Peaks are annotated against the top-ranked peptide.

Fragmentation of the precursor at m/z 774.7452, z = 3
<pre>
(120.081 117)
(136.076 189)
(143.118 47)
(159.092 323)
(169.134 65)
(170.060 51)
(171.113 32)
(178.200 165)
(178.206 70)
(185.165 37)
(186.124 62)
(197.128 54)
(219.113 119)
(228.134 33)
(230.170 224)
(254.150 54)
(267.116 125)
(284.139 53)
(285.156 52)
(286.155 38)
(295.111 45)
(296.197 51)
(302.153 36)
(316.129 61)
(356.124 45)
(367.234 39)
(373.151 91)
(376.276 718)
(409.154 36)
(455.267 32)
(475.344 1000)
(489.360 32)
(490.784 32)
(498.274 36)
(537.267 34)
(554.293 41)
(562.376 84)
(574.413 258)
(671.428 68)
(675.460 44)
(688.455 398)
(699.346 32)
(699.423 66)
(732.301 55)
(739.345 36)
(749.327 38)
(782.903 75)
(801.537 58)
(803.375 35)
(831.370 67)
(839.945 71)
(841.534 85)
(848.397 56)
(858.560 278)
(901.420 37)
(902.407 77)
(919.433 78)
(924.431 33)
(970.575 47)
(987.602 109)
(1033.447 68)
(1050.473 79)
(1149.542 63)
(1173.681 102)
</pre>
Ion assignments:
m/z 136.076: imm Y
m/z 143.118: int. VA-CO
m/z 159.092: imm W
m/z 169.134: int. PV-CO
m/z 171.113: int. VA
m/z 197.128: int. PV
m/z 228.134: int. LN
m/z 230.170: whole tag
m/z 254.150: int. GPV
m/z 267.116: a2
m/z 285.156: int. GLN
m/z 286.155: int. VW
m/z 295.111: b2
m/z 296.197: int. PVV
m/z 302.153: int. VAM
m/z 316.129: int. WE
m/z 367.234: int. PVVA
m/z 373.151: int. WEG
m/z 376.276: y1
m/z 409.154: b3
m/z 475.344: y2
m/z 498.274: int. PVVAM
m/z 574.413: y3
m/z 671.428: y4-NH3
m/z 688.455: y4
m/z 732.301: b7-NH3
m/z 749.327: b7
m/z 801.537: y5
m/z 831.370: b8-NH3
m/z 841.534: y6-NH3
m/z 848.397: b8
m/z 858.560: y6
m/z 901.420: b9-H2O
m/z 902.407: b9-NH3
m/z 919.433: b9
m/z 970.575: y7-NH3
m/z 987.602: y7
m/z 1033.447: b10-NH3
m/z 1050.473: b10
m/z 1149.542: b11
m/z 1173.681: y8
Peptide call: YMNSGPVVAMVWEGLNVVK[TMT6plex] (confidence 0.99)
Mods: a TMT 6/10/11-plex tag on K19
Molecular formula: C103[13C]4H169N24[15N]O28S2
Matched intensity: 80%
Backbone bonds with an ion: 14 of 18
Observed mass: 2321.214 Da
Order not shown by the fragments: Y1-M2, S4-V7

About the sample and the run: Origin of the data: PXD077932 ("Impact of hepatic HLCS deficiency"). The sample is from Mus musculus. The sample was digested using trypsin. Instrument = Orbitrap Fusion Lumos; fragmentation = HCD.